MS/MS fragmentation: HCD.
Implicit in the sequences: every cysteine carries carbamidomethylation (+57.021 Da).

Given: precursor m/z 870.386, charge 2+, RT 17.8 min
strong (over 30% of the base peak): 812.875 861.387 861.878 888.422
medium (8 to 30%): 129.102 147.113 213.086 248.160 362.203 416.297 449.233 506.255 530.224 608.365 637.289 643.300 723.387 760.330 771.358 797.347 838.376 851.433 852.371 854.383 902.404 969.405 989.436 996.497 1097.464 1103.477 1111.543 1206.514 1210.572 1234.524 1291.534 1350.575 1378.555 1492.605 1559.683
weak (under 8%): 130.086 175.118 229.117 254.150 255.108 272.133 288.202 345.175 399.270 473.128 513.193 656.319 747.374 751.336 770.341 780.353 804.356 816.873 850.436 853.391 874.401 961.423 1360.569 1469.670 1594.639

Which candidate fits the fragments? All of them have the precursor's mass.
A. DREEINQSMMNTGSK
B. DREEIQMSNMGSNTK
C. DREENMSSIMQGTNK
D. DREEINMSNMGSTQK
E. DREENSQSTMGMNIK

The answer is B.

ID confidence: almost certain, 99%
Fragment assignments: 147.113 (y1); 248.160 (y2); 362.203 (y3); 449.233 (y4); 506.255 (y5); 637.289 (y6); 751.336 (y7); 838.376 (y8); 969.405 (y9); 1097.464 (y10); 1210.572 (y11); 812.875 (y14 2+); 272.133 (b2); 530.224 (b4); 643.300 (b5); 771.358 (b6); 902.404 (b7); 989.436 (b8); 1103.477 (b9); 1234.524 (b10); 1291.534 (b11); 1378.555 (b12); 1492.605 (b13); 797.347 (b14 2+); 129.102 (y1-H2O); 130.086 (y1-NH3); 345.175 (y3-NH3); 804.356 (y14-NH3 2+); 255.108 (b2-NH3); 513.193 (b4-NH3); 1360.569 (b12-H2O); 874.401 (a7); 1206.514 (a10); 1350.575 (a12); 861.387 (parent-H2O 2+); 861.878 (parent-NH3 2+)